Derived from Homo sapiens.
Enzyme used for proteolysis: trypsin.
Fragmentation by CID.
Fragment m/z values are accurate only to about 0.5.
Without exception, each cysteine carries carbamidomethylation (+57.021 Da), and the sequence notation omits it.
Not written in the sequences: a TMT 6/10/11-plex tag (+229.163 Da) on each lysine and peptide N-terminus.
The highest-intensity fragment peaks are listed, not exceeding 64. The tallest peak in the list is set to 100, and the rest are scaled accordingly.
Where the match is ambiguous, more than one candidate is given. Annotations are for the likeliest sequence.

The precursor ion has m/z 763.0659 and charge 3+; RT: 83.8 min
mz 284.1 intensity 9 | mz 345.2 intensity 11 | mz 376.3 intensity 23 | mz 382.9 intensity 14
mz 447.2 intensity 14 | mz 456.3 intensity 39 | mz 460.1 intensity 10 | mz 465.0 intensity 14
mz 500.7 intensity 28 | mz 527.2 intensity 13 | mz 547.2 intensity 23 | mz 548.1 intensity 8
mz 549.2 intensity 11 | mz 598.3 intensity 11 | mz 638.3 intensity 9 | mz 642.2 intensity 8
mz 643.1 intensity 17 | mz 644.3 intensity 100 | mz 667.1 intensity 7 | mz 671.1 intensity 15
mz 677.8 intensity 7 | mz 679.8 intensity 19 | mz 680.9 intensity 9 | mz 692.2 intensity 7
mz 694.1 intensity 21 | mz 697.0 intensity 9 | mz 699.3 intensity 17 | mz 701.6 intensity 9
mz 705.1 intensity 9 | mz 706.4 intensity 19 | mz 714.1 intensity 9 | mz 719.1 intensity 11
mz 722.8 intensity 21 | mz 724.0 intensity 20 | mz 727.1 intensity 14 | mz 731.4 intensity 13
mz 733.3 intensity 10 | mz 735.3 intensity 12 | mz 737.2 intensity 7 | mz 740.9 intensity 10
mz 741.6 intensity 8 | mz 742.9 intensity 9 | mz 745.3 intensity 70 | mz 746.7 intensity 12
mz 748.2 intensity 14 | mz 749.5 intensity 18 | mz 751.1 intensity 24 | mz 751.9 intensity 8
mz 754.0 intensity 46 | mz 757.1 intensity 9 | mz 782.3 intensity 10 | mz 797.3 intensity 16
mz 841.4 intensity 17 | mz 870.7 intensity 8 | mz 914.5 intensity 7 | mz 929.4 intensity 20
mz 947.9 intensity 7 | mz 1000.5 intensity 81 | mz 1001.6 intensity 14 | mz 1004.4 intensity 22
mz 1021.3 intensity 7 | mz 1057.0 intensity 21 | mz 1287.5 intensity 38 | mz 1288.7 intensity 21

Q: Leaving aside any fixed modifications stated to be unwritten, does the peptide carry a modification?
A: No, nothing to report.

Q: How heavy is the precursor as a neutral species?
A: 2286.176 Da, from (m/z − 1.00728) × 3.

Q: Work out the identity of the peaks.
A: y3 = 345.2, y4 = 460.1, y5 = 547.2, y7 = 841.4, y8 = 1004.4, y11 = 1287.5, y11++ = 644.3, y12++ = 679.8, b2 = 456.3, b3 = 527.2, b4 = 598.3, b7 = 929.4, b9++ = 549.2, b11++ = 642.2, b13++ = 797.3, b15++ = 914.5, b18++ = 1057.0, y13-H2O++ = 735.3, b8 or b17++ = 1000.5, p-H2O+++ = 757.1, y5 iso1 = 548.1, y11 iso1 = 1288.7

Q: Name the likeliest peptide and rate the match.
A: LLAATTEAPGEYFFSDGIR (0.99)